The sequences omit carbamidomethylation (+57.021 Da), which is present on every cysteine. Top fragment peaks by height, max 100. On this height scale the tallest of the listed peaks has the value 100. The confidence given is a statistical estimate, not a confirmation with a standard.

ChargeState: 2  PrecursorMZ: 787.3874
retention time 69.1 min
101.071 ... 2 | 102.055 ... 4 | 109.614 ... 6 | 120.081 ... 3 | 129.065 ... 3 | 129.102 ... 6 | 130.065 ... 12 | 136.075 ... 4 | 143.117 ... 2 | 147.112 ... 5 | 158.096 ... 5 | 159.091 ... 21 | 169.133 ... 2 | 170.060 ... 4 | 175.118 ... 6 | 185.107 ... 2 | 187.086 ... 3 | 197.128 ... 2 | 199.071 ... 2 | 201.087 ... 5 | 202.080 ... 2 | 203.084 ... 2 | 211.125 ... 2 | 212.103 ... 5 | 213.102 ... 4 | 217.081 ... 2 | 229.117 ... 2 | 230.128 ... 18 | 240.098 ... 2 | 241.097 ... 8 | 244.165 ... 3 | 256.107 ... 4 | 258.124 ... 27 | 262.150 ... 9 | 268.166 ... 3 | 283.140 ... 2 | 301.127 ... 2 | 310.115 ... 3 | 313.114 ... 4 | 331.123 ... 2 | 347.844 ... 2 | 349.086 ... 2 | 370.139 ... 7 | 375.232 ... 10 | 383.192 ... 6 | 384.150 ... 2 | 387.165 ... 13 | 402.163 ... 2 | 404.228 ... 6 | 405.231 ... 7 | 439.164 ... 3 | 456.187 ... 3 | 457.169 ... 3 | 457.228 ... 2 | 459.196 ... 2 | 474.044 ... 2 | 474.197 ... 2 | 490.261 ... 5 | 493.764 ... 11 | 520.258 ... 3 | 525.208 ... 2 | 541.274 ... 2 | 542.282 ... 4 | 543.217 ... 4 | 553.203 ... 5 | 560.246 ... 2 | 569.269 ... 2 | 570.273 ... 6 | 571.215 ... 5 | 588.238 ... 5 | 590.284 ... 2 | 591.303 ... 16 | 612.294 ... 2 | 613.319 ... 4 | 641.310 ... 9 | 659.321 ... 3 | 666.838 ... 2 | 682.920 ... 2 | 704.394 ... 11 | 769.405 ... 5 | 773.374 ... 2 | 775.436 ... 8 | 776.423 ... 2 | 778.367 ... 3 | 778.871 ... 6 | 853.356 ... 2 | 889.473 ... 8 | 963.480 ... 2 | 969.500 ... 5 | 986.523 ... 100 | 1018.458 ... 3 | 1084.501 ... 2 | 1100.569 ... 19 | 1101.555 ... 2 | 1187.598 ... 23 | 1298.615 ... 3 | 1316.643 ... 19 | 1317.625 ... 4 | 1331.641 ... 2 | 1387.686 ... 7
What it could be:
1. WAESNPNALTDISR | 0.99
Calculated monoisotopic mass: 1572.7532 Da
Intensity explained: 66%
Cleavages seen: 13 of 13
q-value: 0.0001
Source protein: THO complex subunit 1 (Mp_3g00800, A0AAF6AW05)
Protein positions: 501-514
Order not fixed by the main ion series: none
Assignments: {"y1": 175.118, "y2": 262.150, "y3": 375.232, "y4": 490.261, "y5": 591.303, "y6": 704.394, "y7": 775.436, "y8": 889.473, "y9": 986.523, "y9++": 493.764, "y10": 1100.569, "y11": 1187.598, "y12": 1316.643, "y13": 1387.686, "b2": 258.124, "b3": 387.165, "b4": 474.197, "b5": 588.238, "b10": 1084.501, "y9-NH3": 969.500, "y12-H2O": 1298.615, "b4-H2O": 456.187, "b5-NH3": 571.215, "b8-NH3": 853.356, "a2": 230.128, "a5": 560.246, "precursor-H2O++": 778.367, "precursor-NH3++": 778.871, "internal ES-H2O": 199.071, "internal AE": 201.087, "internal SN": 202.080, "internal NP": 212.103, "internal ES": 217.081, "internal DI": 229.117, "internal PNA": 283.140, "internal ESN-H2O": 313.114, "internal ESN": 331.123, "internal AESN": 402.163, "internal PNALTD": 612.294, "imm(E)": 102.055, "imm(W)": 159.091}

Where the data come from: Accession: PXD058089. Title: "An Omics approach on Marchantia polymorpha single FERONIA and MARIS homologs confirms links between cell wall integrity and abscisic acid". The sample originates from Marchantia polymorpha. Sample details: run type: fraction series; material: thallus with rhizoids; pooled conditions: Tak-1, Tak-2, Mpfer-1, Mpmri-1; extract: strong cation exchange fractionation; fraction: SCX fraction 6. Proteolytic enzyme: trypsin. The instrument in this experiment was Q Exactive Plus; ions were fragmented by HCD.